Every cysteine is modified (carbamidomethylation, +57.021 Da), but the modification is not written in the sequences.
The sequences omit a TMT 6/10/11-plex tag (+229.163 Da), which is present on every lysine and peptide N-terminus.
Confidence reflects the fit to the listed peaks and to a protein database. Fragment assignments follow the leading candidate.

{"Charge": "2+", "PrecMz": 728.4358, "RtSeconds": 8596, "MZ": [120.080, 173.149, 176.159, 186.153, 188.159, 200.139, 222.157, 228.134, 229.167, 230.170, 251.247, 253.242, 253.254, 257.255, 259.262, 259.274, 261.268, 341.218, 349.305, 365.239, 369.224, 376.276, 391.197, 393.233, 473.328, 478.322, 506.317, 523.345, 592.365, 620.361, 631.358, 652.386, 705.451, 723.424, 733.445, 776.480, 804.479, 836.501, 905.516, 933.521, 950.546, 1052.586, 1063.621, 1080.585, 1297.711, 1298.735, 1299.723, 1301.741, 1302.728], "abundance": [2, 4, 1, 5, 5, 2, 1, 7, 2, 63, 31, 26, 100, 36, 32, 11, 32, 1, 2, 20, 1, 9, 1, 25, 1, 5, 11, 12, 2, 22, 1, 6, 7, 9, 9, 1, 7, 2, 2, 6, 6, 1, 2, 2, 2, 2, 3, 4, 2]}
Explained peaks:
- 376.276: y1 +K
- 523.345: y2 +F
- 652.386: y3 +E
- 723.424: y4 +A
- 836.501: y5 +L
- 950.546: y6 +N
- 1063.621: y7 +I
- 393.233: b1 +Y
- 506.317: b2 +I
- 620.361: b3 +N
- 733.445: b4 +L
- 804.479: b5 +A
- 933.521: b6 +E
- 1080.585: b7 +F
- 365.239: a1
- 478.322: a2
- 592.365: a3
- 705.451: a4
- 341.218: int. INL
- 120.080: immonium F
- 230.170: whole tag
Leading candidate: YINLAEFK
Estimated confidence: 99%
Modified residues: only the fixed ones
Calculated mass: 1454.8539 Da
Precursor mass error: +2.2 ppm
Bonds covered: 7 of 7
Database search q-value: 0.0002
From protein: Eukaryotic translation initiation factor 3 subunit A (MGAL_10B047468, A0A8B6EYI6)
Organism: Mytilus galloprovincialis

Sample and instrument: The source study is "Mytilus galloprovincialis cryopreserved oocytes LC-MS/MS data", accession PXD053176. Taxon: Mytilus galloprovincialis. The digesting enzyme was trypsin. For these measurements the instrument was LTQ Orbitrap Elite.